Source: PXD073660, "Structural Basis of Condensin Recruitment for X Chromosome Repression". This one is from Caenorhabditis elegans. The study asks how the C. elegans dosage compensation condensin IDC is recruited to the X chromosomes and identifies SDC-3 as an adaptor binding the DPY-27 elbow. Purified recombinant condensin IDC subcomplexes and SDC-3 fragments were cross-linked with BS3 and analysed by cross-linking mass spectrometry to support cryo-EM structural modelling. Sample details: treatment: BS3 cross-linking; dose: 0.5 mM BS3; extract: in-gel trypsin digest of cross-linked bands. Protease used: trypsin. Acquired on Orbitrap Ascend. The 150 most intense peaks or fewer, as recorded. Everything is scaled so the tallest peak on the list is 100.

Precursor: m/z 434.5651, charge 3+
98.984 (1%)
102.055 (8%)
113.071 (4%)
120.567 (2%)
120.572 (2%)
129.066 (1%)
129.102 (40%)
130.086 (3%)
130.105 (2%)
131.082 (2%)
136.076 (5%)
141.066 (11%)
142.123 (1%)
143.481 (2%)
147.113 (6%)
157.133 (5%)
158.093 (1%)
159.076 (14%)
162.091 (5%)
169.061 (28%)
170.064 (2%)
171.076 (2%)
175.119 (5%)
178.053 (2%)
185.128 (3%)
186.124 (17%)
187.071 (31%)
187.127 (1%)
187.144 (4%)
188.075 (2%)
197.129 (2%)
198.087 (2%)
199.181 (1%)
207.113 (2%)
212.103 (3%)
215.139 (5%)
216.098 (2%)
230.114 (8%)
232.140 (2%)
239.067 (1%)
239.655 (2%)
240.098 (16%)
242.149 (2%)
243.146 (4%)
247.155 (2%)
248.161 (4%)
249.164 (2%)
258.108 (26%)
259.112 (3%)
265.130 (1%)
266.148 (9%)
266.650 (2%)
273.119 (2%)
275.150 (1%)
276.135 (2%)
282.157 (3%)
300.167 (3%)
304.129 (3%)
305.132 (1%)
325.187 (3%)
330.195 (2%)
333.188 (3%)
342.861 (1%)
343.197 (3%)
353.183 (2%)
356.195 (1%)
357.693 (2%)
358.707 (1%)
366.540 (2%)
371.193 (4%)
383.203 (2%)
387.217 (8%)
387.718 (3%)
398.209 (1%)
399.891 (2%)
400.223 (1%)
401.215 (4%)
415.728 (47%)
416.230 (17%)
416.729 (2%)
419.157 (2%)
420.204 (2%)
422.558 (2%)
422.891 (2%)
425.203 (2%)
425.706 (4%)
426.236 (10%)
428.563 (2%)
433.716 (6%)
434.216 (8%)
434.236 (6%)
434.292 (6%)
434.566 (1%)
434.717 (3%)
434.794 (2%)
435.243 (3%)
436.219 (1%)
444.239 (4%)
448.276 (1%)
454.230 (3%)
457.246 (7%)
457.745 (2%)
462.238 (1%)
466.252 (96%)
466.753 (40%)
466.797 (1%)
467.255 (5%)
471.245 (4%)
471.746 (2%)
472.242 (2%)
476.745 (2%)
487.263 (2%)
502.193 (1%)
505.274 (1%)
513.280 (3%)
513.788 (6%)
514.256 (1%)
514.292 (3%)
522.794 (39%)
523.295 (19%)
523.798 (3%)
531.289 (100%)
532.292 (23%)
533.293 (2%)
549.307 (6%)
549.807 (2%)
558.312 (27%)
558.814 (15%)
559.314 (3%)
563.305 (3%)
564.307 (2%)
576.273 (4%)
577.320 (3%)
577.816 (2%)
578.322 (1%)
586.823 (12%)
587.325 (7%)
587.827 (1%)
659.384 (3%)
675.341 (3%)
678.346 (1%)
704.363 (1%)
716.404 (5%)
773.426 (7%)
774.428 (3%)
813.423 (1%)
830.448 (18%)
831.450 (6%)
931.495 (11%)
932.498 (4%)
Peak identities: 175.119 = y1 +R; 232.140 = y2 +G; 333.188 = y3 +T; 531.289 = y5 +PT; 266.148 = y5^2; 659.384 = y6 +K; 330.195 = y6^2; 716.404 = y7 +G; 358.707 = y7^2; 773.426 = y8 +G; 387.217 = y8^2; 830.448 = y9 +G; 415.728 = y9^2; 931.495 = y10 +T; 466.252 = y10^2; 522.794 = y11^2 +L; 558.312 = y12^2 +A; 586.823 = y13^2 +G; 187.071 = b2 +(ac)-SG; 258.108 = b3 +A; 371.193 = b4 +L; 472.242 = b5 +T; 158.093 = y1-NH3; 513.280 = y5-H2O; 813.423 = y9-NH3; 457.246 = y10-H2O^2; 513.788 = y11-H2O^2; 549.307 = y12-H2O^2; 169.061 = b2-H2O; 240.098 = b3-H2O; 353.183 = b4-H2O; 454.230 = b5-H2O; 476.745 = b11-NH3^2; 102.055 = a1; 159.076 = a2; 230.114 = a3; 343.197 = a4; 428.563 = precursor-H2O^3; 434.566 = precursor^3; 129.066 = internal GA; 157.133 = internal AL-CO; 185.128 = internal AL; 186.124 = internal GK; 187.144 = internal LT-CO; 197.129 = internal LT-H2O; 198.087 = internal TGG-H2O; 215.139 = internal LT; 216.098 = internal TGG; 242.149 = internal GAL; 243.146 = internal GGK; 273.119 = internal TGGG; 300.167 = internal GGGK; 170.064 = b2-H2O 13C; 187.127 = internal GK 13C; 188.075 = b2 13C; 259.112 = b3 13C; 266.650 = y5^2 13C; 387.718 = y8^2 13C; 416.230 = y9^2 13C; 416.729 = y9^2 13C2; 457.745 = y10-H2O^2 13C; 466.753 = y10^2 13C; 467.255 = y10^2 13C2; 514.292 = y11-H2O^2 13C; 523.295 = y11^2 13C; 523.798 = y11^2 13C2; 532.292 = y5 13C; 533.293 = y5 13C2; 549.807 = y12-H2O^2 13C; 558.814 = y12^2 13C; 559.314 = y12^2 13C2; 587.325 = y13^2 13C; 587.827 = y13^2 13C2; 774.428 = y8 13C; 831.450 = y9 13C; 932.498 = y10 13C
Match: (ac)-SGALTGGGKPTTGR (prob. 0.80)
Neutral mass: 1300.673 Da